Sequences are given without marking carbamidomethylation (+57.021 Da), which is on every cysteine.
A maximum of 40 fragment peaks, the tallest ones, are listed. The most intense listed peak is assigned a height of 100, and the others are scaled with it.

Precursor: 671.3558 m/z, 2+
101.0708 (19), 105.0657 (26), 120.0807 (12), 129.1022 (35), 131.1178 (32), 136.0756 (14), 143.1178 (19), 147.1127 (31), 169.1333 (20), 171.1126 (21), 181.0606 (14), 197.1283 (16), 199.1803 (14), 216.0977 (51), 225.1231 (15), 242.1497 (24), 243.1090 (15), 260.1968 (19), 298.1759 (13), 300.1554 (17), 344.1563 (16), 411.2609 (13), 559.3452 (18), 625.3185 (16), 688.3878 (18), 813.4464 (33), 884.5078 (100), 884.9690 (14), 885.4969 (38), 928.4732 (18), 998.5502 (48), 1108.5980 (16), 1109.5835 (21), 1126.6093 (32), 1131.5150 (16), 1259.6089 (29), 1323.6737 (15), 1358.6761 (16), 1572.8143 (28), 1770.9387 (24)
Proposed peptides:
1. SQQNPVEALDLK - 99%
Elemental formula: C57H96N16O21
Precursor error: +2.6 ppm
Explained intensity: 48%
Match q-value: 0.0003
Assignments: 101.0708 [imm. Q]; 129.1022 [y1-H2O]; 147.1127 [y1]; 216.0977 [b2]; 260.1968 [y2]; 300.1554 [VEA internal]; 344.1563 [b3]; 559.3452 [y5]; 625.3185 [PVEALD internal]; 688.3878 [y6]; 884.5078 [y8]; 998.5502 [y9]; 1108.5980 [y10-H2O]; 1109.5835 [y10-NH3]; 1126.6093 [y10]

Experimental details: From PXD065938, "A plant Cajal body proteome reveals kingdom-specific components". The sample was taken from Nicotiana benthamiana. Conditions of this sample: material: leaf nuclear fractions and isolated Cajal bodies; extract: fluorescence-activated sorted nuclei and particles, crosslink reversed; method: label-free, Orbitrap Exploris 480, top20 HCD; pooled peak list. Cleavage enzyme: trypsin. Fragments with a clear isotope pattern were recalculated as singly charged ions.